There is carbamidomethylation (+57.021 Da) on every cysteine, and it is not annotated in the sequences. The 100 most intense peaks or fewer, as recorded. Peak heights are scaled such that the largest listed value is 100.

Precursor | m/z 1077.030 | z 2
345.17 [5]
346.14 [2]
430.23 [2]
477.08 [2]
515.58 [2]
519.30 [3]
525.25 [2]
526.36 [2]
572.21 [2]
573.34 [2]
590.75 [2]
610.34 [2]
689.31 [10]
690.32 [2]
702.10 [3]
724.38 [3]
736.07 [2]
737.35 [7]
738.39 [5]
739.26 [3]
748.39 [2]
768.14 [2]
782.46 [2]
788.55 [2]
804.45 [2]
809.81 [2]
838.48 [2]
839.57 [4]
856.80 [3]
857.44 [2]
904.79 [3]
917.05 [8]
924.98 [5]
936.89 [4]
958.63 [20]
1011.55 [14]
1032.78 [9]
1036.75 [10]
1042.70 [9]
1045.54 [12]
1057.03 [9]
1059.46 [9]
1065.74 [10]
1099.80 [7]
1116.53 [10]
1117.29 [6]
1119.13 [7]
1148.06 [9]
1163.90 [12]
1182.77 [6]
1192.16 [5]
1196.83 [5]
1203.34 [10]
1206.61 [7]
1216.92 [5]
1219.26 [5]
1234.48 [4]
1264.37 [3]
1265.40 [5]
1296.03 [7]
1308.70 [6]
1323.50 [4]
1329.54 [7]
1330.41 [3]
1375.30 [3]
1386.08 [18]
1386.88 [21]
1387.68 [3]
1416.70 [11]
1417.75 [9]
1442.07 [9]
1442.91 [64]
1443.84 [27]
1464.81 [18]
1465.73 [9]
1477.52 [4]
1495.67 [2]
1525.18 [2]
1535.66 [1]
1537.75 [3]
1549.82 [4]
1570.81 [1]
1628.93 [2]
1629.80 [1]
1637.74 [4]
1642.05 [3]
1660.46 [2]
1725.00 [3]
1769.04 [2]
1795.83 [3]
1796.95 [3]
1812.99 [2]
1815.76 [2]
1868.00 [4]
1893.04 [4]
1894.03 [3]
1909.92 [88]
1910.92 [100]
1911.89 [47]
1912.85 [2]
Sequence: (pyro)-QVSARPDVVEVWDATSADPK, probability 90%
Intensity explained: 33%; Neutral mass: 2152.045 Da; Stretches of unproven order: Q1-R5, P6-D7, V8-V11, A14-S16, A17-D18, P19-K20
Annotation:
| m/z | ion |
|---|---|
| 430.23 | y4 |
| 689.31 | y7 |
| 804.45 | y8 |
| 1416.70 | y13 |
| 1628.93 | y15 |
| 525.25 | b5 |
| 737.35 | b7 |
| 1163.90 | b11 |
| 1464.81 | b13 |
| 1909.92 | b18 |
| 690.32 | y7 isotope |
| 1417.75 | y13 isotope |
| 1465.73 | b13 isotope |
| 1629.80 | y15 isotope |
| 1910.92 | b18 isotope |

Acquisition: The biological material was derived from Arabidopsis thaliana. Peptides were generated by digestion with trypsin. The experiment used LTQ Orbitrap Velos as its mass spectrometer. Fragment m/z values are accurate only to about 0.5.